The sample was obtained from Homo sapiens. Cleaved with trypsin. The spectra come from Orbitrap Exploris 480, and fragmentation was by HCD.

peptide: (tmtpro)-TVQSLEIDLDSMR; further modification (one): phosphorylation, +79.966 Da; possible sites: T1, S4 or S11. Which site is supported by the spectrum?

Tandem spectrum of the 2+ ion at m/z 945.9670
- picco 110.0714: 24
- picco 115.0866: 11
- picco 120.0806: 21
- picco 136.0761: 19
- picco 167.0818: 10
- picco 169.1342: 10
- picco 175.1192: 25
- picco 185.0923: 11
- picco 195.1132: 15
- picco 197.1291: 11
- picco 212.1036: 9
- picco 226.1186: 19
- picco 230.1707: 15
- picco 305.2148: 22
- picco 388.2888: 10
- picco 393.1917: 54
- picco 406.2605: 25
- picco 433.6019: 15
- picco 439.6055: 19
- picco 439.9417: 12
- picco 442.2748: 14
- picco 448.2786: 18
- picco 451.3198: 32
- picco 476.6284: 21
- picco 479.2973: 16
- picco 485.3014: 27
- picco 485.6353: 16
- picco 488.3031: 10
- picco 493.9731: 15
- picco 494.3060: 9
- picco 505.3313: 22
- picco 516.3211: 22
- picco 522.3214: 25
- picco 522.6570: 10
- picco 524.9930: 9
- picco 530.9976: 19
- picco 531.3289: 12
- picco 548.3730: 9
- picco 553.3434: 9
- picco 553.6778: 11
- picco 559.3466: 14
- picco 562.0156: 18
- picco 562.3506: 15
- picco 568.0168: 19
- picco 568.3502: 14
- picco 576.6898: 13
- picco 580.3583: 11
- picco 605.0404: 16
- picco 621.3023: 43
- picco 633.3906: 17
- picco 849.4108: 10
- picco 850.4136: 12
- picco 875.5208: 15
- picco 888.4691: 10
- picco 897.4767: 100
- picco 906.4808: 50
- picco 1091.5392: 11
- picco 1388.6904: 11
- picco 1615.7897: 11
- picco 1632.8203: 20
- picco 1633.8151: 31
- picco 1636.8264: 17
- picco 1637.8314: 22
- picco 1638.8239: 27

S4 is the modified position, so the peptide reads (tmtpro)-TVQS(ph)LEIDLDSMR. Looking at b1 at 406.2605, b2 at 505.3313 and b3 at 633.3906, the match is with S4, not with T1. The signal assigned to y3 at 393.1917, y5 at 621.3023 and y9 at 1091.5392 is compatible with S4 and not with S11.

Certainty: secure
Assigned peaks: 175.1192 = y1 | 305.2148 = whole tag | 393.1917 = y3 | 406.2605 = b1 | 505.3313 = b2 | 621.3023 = y5 | 633.3906 = b3 | 849.4108 = y7 | 1091.5392 = y9